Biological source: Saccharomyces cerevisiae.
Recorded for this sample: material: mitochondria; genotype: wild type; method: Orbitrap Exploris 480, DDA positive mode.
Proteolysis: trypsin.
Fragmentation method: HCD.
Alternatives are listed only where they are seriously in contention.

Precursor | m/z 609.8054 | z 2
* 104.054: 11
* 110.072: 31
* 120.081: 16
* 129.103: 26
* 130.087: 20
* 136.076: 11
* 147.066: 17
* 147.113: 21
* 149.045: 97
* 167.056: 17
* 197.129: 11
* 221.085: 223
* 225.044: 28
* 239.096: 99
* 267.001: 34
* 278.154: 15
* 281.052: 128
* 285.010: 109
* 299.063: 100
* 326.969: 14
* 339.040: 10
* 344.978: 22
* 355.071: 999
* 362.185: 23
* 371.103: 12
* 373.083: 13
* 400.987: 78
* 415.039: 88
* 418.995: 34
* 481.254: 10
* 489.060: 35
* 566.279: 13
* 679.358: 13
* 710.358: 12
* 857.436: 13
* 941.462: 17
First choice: (-17.03)-QLHFGLFDMK
Estimated probability: 0.90
Modifications: cyclisation to pyroglutamate on the N-terminus | Species: Saccharomyces cerevisiae | Neutral mass: 1217.596 Da
Assigned peaks: imm H (110.07); y1-H2O (129.10); b3 (362.19); y1 (147.11); y1-NH3 (130.09); b8 (941.46); imm F (120.08); y2 (278.15); b6 (679.36); y7 (857.44); b5 (566.28); y6 (710.36); a2 (197.13); imm M (104.05)